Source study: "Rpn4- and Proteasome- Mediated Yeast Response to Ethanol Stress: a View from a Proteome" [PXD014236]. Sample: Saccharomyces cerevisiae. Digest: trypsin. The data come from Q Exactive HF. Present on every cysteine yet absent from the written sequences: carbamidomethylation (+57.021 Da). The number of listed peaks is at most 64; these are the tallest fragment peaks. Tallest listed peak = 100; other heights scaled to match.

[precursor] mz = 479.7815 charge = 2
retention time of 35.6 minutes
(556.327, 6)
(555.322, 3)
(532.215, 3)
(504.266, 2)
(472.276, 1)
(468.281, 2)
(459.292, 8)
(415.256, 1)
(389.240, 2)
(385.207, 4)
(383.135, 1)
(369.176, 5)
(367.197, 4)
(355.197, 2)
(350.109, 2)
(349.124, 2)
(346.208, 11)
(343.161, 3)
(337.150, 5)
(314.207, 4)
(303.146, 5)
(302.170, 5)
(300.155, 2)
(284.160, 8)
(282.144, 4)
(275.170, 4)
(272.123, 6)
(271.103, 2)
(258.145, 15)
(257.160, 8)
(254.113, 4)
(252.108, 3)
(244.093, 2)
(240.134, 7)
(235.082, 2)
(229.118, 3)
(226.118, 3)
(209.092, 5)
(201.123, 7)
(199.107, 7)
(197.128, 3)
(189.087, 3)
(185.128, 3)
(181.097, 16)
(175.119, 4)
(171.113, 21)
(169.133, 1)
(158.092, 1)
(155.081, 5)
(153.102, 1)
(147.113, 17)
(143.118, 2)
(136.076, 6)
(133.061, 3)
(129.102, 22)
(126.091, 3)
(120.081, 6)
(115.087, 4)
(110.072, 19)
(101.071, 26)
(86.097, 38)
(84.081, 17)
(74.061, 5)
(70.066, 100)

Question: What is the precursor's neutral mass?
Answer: 957.548 Da, the result of (m/z minus 1.00728) times 2.

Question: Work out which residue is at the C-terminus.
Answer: It is lysine (K).

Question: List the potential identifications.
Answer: PTTSILAQK, probability 0.99

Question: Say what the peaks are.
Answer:
| m/z | ion |
|---|---|
| 70.066 | immonium P |
| 74.061 | immonium T |
| 84.081 | immonium K-17 |
| 86.097 | immonium L/I |
| 101.071 | immonium Q |
| 129.102 | y1-18 |
| 147.113 | y1 |
| 171.113 | a2 |
| 181.097 | b2-18 |
| 185.128 | LA internal |
| 189.087 | TS internal |
| 199.107 | b2 |
| 201.123 | SI internal |
| 257.160 | y2-18 |
| 258.145 | y2-17 |
| 275.170 | y2 |
| 282.144 | b3-18 |
| 284.160 | TSI-18 internal |
| 300.155 | b3 |
| 302.170 | TSI internal |
| 314.207 | SIL internal |
| 346.208 | y3 |
| 369.176 | b4-18 |
| 415.256 | TSIL internal |
| 459.292 | y4 |

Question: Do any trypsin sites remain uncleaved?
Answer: No, none.

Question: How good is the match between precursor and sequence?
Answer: Calculation gives m/z 479.7820, hence an error of -1.1 ppm.

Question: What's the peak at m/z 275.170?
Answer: m/z 275.170 is y2: the last 2 residues (QK), charge 1+.

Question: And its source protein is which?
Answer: Glucose-6-phosphate isomerase (PGI1, P12709), residues 474 to 482.